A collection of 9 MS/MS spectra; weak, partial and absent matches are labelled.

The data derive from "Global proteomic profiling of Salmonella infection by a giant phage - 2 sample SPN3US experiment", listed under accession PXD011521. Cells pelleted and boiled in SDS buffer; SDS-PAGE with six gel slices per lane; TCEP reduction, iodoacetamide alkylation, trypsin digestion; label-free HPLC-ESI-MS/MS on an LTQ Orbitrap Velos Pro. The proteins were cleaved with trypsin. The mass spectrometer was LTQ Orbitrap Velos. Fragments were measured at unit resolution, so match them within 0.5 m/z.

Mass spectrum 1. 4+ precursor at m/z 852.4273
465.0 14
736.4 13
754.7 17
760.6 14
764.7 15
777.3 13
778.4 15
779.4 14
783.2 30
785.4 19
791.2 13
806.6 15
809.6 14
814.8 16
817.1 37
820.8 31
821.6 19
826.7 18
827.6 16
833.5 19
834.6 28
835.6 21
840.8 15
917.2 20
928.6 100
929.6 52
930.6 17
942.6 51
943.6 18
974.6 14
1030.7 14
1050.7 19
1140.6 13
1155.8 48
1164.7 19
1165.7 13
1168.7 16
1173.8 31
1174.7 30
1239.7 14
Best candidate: no reliable match
Measured neutral mass: 3405.680 Da

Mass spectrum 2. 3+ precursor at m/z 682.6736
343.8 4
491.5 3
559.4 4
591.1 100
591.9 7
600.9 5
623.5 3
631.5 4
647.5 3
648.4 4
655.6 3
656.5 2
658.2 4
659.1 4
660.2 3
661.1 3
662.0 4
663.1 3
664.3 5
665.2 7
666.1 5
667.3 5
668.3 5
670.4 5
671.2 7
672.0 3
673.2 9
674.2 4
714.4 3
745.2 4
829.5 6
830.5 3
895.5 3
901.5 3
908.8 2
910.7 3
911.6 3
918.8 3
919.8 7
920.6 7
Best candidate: unassigned
Measured neutral mass: 2044.999 Da

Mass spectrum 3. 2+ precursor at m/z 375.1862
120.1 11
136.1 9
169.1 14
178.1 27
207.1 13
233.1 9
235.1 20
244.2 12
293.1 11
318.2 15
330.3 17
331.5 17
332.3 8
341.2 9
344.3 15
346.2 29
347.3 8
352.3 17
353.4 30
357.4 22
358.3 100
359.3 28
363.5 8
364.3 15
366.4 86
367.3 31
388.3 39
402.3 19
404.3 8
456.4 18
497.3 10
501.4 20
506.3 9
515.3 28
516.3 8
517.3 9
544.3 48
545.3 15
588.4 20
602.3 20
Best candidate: no peptide assigned
Measured neutral mass: 748.358 Da

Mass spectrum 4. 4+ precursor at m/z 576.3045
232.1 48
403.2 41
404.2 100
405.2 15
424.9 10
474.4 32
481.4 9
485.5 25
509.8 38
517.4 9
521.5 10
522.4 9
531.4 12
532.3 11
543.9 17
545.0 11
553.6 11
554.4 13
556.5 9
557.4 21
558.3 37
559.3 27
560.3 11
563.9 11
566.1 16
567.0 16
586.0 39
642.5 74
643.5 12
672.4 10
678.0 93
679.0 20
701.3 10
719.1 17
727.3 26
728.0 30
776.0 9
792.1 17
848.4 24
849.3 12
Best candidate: unassigned
Measured neutral mass: 2301.189 Da

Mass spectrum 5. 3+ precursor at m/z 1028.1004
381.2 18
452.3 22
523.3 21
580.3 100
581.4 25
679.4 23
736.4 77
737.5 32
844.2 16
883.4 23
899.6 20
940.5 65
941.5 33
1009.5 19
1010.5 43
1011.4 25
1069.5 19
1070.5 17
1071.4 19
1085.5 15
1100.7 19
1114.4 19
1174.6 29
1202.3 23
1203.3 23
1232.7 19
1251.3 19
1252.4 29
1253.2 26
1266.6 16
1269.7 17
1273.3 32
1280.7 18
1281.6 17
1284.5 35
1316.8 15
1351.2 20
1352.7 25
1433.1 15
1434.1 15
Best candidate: not identified
Measured neutral mass: 3081.279 Da

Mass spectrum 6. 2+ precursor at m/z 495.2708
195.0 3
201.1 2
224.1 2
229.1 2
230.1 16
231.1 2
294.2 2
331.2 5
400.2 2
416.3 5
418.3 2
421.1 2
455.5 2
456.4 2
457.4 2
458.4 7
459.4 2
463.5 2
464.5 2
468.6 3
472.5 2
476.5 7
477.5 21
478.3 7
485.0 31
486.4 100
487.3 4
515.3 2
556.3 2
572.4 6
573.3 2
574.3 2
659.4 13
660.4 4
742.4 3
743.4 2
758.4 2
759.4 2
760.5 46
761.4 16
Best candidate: TQTSGVQIR (good, 90%)
Mass error: -3.1 ppm
Explained intensity: 65%
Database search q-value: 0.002
Measured neutral mass: 988.527 Da
Order not fixed by the main ion series: T1-Q2, G5-V6, Q7-R9
Fragment ions:
230.1 → b2
331.2 → b3
416.3 → y3
418.3 → b4
486.4 → prec-H2O²⁺
572.4 → y5
573.3 → y5 iso1
574.3 → b6
659.4 → y6
660.4 → y6 iso1
742.4 → y7-H2O
760.5 → y7
761.4 → y7 iso1

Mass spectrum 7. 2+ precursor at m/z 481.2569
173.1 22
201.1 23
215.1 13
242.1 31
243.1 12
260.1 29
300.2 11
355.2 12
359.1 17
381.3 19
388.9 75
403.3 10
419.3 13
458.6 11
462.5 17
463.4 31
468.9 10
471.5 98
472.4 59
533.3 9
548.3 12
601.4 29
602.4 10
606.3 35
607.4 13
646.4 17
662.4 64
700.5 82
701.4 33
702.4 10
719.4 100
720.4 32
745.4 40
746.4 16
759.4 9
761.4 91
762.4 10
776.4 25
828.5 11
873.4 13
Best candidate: SLVNEMLR (fair, 80%)
Measured neutral mass: 960.499 Da
Fragment ions:
173.1 → a2
201.1 → b2
300.2 → b3
381.3 → y6²⁺
419.3 → y3
548.3 → y4
662.4 → y5
761.4 → y6
762.4 → y6 iso1

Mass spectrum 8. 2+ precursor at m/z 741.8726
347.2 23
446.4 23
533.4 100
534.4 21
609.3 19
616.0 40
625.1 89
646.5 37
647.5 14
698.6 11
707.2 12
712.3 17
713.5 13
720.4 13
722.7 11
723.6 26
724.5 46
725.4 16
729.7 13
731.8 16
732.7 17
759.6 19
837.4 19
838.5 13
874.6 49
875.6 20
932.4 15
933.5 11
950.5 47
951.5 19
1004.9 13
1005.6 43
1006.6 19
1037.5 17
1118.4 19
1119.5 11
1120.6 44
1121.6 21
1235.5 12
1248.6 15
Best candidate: no peptide assigned
Measured neutral mass: 1481.731 Da

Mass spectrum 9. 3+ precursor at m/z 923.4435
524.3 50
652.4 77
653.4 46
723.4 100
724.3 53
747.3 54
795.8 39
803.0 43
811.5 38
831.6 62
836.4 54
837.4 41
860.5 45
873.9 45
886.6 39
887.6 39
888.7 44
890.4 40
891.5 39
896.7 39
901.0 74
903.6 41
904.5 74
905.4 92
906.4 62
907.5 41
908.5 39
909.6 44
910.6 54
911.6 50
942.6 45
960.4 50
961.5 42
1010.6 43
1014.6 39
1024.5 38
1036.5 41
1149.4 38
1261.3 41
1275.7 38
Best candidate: unidentified
Measured neutral mass: 2767.309 Da